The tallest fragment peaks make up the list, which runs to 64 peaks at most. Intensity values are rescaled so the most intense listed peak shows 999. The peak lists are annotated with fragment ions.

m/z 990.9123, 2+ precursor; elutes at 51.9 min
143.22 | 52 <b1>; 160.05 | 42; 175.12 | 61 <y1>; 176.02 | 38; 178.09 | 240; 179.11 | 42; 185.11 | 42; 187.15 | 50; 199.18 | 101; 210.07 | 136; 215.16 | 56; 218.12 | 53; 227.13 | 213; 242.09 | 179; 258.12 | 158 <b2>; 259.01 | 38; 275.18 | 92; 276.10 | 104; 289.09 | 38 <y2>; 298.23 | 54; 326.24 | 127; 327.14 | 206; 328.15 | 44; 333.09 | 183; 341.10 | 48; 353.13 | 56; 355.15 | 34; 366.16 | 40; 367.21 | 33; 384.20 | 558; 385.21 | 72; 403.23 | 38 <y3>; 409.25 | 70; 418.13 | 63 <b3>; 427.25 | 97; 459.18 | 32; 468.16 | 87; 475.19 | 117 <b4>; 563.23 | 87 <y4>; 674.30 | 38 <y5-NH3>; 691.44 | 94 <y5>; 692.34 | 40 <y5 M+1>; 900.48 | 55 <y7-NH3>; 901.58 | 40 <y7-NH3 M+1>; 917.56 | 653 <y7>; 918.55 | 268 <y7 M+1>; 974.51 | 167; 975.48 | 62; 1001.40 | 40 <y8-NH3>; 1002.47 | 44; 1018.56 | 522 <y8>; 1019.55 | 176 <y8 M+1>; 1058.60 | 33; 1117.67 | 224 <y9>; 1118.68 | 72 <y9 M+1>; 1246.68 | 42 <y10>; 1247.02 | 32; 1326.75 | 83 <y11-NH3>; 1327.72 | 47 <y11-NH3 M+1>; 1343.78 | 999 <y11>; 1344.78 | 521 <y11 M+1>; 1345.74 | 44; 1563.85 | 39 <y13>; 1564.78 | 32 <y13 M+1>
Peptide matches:
1. (+43.01)-VDC(+57.02)GYPEVTPEQC(+57.02)NNR - 85%
Modified residues: carbamylation on the N-terminus, carbamidomethylation on C3 and carbamidomethylation on C13
Elemental formula: C79H121N25O31S2
Theoretical neutral mass: 1979.8102 Da
Error: -0.1 ppm
Explained intensity: 56%
Neutral mass: 1979.810 Da

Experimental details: Enzyme used for proteolysis: trypsin. Peptide fragmentation: HCD. Low-resolution MS/MS; allow 0.5 m/z on fragment masses.